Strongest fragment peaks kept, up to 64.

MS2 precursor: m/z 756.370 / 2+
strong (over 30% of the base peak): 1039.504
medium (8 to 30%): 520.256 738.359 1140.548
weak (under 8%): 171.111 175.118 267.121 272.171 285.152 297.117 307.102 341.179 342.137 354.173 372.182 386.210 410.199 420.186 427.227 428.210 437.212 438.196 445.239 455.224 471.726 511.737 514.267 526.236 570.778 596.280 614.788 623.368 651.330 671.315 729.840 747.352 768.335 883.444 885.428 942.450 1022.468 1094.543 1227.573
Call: LGNSTPGFSHQNPR (prob. 99%)
PTMs: none | Theoretical neutral mass: 1510.7277 Da | Share of listed intensity explained: 83% | Cleavages seen: 12 of 13 | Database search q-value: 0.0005
Annotation: y1 at 175.118 | y2 at 272.171 | y3 at 386.210 | y4 at 514.267 | y5 at 651.330 | y6 at 738.359 | y7 at 885.428 | y8 at 942.450 | y8++ at 471.726 | y9 at 1039.504 | y9++ at 520.256 | y10 at 1140.548 | y10++ at 570.778 | y11 at 1227.573 | y12++ at 671.315 | b2 at 171.111 | b3 at 285.152 | b4 at 372.182 | y9-NH3 at 1022.468 | y9-NH3++ at 511.737 | b4-H2O at 354.173 | b5-H2O at 455.224 | prec-H2O++ at 747.352 | int(PGFSH) at 526.236

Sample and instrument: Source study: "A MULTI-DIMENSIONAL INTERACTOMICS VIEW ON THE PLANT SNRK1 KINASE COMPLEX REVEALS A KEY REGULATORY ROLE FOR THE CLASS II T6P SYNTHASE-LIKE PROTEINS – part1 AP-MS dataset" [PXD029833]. The sample was obtained from Arabidopsis thaliana. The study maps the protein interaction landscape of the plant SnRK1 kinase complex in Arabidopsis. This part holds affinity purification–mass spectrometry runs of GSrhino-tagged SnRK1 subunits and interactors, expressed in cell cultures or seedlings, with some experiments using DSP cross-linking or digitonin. Proteolytic enzyme: trypsin.